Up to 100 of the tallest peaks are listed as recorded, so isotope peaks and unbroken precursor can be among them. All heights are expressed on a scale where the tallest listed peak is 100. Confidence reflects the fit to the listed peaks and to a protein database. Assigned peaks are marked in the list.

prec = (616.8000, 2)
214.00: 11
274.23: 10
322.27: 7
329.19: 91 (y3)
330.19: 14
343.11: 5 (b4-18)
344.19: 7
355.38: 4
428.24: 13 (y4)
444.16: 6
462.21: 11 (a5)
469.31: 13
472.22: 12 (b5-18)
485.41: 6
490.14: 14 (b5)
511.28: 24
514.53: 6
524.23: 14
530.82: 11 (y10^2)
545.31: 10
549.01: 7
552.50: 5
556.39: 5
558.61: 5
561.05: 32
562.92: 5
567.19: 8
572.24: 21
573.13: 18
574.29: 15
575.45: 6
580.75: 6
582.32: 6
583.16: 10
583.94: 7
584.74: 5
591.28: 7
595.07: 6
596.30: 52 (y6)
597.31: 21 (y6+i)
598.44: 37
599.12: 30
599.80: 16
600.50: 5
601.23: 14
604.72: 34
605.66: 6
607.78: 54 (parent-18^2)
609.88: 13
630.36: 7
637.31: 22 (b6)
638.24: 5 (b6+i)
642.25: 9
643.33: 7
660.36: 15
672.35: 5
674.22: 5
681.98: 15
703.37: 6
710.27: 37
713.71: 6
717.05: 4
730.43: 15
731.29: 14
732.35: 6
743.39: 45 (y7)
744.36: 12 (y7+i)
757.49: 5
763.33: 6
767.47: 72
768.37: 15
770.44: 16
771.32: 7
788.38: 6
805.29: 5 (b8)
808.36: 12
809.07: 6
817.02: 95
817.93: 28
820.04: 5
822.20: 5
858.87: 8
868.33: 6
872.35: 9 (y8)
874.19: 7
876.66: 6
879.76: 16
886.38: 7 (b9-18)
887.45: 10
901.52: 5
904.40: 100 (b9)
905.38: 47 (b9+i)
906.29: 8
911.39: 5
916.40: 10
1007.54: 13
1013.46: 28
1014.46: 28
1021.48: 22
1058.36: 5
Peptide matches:
1. DGSTEFPAVPGR [99%]
Mods: none; Molecular formula: C53H81N15O19; Monoisotopic mass: 1231.5833 Da; Cleavages seen: 6 of 11; From protein: GST C-terminal domain-containing protein (KP509_28G026400, A0A8T2RCD9); Protein's organism: Ceratopteris richardii; Order not shown by the fragments: D1-G2, S3-T4, P7-A8, P10-R12

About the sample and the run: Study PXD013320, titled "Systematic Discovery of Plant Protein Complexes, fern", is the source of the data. Sample species: Ceratopteris richardii. Conditions of this sample: run type: fraction series; material: frond extract; extract: native extract, size exclusion chromatography. Proteins were proteolysed with trypsin. Spectra from Orbitrap Fusion. Fragment m/z values are accurate only to about 0.5.